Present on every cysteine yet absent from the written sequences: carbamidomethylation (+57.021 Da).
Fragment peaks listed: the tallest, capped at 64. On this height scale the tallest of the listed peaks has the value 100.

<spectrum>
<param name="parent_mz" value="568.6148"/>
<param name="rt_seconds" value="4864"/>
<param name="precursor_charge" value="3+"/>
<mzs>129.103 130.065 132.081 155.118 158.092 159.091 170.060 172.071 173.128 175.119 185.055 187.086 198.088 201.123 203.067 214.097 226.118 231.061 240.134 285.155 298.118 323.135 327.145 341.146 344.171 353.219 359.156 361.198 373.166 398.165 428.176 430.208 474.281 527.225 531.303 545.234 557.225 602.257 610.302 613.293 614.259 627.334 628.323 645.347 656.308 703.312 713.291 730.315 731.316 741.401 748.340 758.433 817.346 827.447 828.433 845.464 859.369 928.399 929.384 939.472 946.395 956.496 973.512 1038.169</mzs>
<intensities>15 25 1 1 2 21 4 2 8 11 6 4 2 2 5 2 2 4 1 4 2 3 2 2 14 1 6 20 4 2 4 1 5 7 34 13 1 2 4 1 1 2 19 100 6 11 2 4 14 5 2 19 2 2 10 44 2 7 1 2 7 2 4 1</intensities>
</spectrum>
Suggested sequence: DDKWWQSLNGIWR
Probability: 0.99
Chemical formula: C79H110N22O21 | Theoretical neutral mass: 1702.8216 Da | Matched intensity: 77% | Organism: Sordaria macrospora | Residues the ladder does not order: none
Ions assigned:
158.092  y1-NH3
159.091  immonium W
172.071  internal NG
173.128  internal SL-CO
175.119  y1
201.123  internal SL
203.067  a2
231.061  b2
285.155  internal LNG
341.146  b3-H2O
344.171  y2-NH3
359.156  b3
361.198  y2
373.166  internal WW
430.208  internal DKW
474.281  y3
527.225  b4-H2O
531.303  y4
545.234  b4
628.323  y5-NH3
645.347  y5
731.316  b5
741.401  y6-NH3
758.433  y6
827.447  y7-H2O
828.433  y7-NH3
845.464  y7
859.369  b6
928.399  b7-H2O
929.384  b7-NH3
946.395  b7
956.496  y8-NH3
973.512  y8

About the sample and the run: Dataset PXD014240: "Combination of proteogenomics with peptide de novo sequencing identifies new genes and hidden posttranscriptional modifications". Derived from Sordaria macrospora. Sample details: strain: R19027 (wild type); genotype: wild type; genome: PRJNA391581; material: mycelium; time: 7 days; medium: BMM liquid medium; method: trypsin digestion, pH 8. Enzyme: trypsin.